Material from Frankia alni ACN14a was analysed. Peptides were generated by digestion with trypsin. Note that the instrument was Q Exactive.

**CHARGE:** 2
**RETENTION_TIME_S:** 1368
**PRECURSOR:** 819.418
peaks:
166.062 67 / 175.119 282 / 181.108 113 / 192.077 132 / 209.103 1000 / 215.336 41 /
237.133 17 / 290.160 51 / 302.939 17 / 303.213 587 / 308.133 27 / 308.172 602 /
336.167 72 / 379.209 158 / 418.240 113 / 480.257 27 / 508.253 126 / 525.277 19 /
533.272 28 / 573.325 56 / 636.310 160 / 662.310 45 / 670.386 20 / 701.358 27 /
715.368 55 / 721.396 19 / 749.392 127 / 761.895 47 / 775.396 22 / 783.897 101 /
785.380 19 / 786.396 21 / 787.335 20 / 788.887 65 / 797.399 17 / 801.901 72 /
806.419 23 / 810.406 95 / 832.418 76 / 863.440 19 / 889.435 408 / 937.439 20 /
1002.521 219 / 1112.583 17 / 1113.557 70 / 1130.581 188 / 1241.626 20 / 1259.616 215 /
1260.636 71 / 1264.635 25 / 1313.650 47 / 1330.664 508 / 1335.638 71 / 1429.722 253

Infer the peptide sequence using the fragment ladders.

At charge 2+, a precursor m/z of 819.418 gives a neutral mass of 1636.821 Da.

Reading the y ions from the C-terminus, with water plus a proton (19.018) as the start:
y1 175.119: +156.101 = R
y2 303.213: +128.094 = K
y3 418.240: +115.027 = D
y4 533.272: +115.032 = D
y5 662.310: +129.038 = E
y6 775.396: +113.086 = L/I
y7 832.418: +57.022 = G
y8 889.435: +57.017 = G
y9 1002.521: +113.086 = L/I
y10 1130.581: +128.060 = Q
y11 1259.616: +129.035 = E
y12 1330.664: +71.048 = A
y13 1429.722: +99.058 = V
Between the last y ion and the whole peptide (MH+): 208.11 = a gap consistent with A + H

The b-ion series, read from the N-terminus, with a start of 1.007 (one proton):
b2 209.103: +208.096 = a gap consistent with A + H
b3 308.172: +99.069 = V
b4 379.209: +71.037 = A
b5 508.253: +129.044 = E
b6 636.310: +128.057 = Q
b7 749.392: +113.082 = L/I
b8 806.419: +57.027 = G
b9 863.440: +57.021 = G

Sequence with mass gaps: [208.096 Da]VAEQLGGLEDDKR. Each L may be isoleucine.

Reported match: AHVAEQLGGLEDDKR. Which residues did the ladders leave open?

208.096 Da is AH, whose residues add up to 208.096.
Whole peptide: calculated 1636.817 Da, measured 1636.821.

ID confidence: confident, 99%
Ion assignments: y1 (175.119), a2 (181.108), b2 (209.103), internal-HV (237.133), b3-H2O (290.160), y2 (303.213), b3 (308.172), b4 (379.209), y3 (418.240), b10-NH3²⁺ (480.257), b5 (508.253), y4 (533.272), b6 (636.310), y5 (662.310), y13²⁺ (715.368), a7 (721.396), b7 (749.392), y6 (775.396), y14²⁺ (783.897), b8 (806.419), parent-H2O²⁺ (810.406), y7 (832.418), b9 (863.440), y8 (889.435), y9 (1002.521), y10-H2O (1112.583), y10-NH3 (1113.557), y10 (1130.581), y11-H2O (1241.626), y11 (1259.616), y12-NH3 (1313.650), y12 (1330.664), y13 (1429.722)